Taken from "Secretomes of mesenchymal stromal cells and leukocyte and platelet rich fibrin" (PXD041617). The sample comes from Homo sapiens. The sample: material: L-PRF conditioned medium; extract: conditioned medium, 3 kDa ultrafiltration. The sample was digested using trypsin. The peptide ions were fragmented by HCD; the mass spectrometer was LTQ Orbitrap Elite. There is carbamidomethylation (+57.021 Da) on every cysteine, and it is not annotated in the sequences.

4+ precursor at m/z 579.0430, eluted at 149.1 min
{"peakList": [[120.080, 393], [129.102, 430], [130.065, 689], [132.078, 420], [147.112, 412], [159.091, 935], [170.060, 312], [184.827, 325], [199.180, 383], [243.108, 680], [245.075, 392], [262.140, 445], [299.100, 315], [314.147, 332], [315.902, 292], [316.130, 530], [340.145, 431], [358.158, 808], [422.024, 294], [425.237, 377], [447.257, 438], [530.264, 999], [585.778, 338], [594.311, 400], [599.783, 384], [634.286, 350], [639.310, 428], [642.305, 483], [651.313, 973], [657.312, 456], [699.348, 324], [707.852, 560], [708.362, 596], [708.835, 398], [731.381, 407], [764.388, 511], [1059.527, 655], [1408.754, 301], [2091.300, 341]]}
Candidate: EDLIWELLNQAQEHFGKDK
Match confidence: 99%
Modifications: none
Molecular formula: C104H157N27O33
Calculated mass: 2312.1437 Da
Precursor error: -0.4 ppm
Share of listed intensity explained: 67%
Peaks accounted for:
530.264  y9 2+
651.313  y11 2+
159.091  imm(W)
358.158  b3
243.108  int NQ
1059.527  y9
707.852  y12 2+
316.130  int WE
764.388  y13 2+
642.305  y11-H2O 2+
657.312  b5
262.140  y2
447.257  y4
340.145  b3-H2O
129.102  y1-H2O
639.310  b5-H2O
147.112  y1
731.381  y6
120.080  imm(F)
245.075  b2
585.778  y10-NH3 2+
314.147  int NQA
699.348  y12-NH3 2+